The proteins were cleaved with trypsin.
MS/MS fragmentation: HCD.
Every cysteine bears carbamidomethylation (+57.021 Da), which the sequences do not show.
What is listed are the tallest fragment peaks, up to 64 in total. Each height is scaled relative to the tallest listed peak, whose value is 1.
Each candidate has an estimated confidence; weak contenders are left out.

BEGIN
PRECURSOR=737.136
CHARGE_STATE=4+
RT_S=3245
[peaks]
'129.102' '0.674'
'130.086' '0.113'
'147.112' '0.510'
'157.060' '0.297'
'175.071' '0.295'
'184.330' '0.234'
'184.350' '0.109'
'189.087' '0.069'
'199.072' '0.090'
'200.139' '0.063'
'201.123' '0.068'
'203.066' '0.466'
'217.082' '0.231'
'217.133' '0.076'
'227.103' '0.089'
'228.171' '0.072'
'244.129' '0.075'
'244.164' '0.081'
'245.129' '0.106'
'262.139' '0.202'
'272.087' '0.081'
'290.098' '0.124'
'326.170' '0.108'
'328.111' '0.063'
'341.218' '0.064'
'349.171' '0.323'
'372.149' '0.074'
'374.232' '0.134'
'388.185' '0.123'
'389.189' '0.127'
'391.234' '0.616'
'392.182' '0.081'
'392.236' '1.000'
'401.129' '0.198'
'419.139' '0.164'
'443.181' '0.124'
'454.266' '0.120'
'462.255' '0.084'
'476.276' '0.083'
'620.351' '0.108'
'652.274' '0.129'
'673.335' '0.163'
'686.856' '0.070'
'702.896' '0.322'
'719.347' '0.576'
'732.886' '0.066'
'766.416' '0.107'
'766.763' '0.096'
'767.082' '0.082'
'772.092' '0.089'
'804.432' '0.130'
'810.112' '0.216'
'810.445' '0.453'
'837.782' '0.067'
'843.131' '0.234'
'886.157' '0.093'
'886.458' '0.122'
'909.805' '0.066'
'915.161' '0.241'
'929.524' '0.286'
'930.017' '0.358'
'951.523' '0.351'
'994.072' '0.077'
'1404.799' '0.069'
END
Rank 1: SDSEVNQEAKPEVKPEVKPETHINLK - good, 90%
Modified residues: none
Molecular formula: C127H209N35O45
Calculated mass: 2944.5142 Da
Explained intensity: 45%
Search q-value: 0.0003
Neutral mass: 2944.515 Da
Order taken from the database: S1-D2, Q7-K10, P11-K14, P15-K18, P19-H22, I23-L25
Fragment annotation: [(129.102, "y1-H2O+"), (130.086, "y1-NH3+"), (147.112, "y1+"), (175.071, "a2+"), (203.066, "b2+"), (244.164, "y4++"), (272.087, "b3-H2O+"), (290.098, "b3+"), (326.170, "PEV internal"), (341.218, "INL internal"), (372.149, "NQE internal"), (401.129, "b4-H2O+"), (419.139, "b4+"), (454.266, "KPEV internal"), (702.896, "y12++"), (732.886, "prec-NH3++++"), (772.092, "y20+++"), (810.112, "y21+++"), (810.445, "y21+++ iso1"), (843.131, "y22+++"), (886.157, "y23+++"), (915.161, "y24+++"), (929.524, "y16++"), (951.523, "y8+"), (1404.799, "y12+")]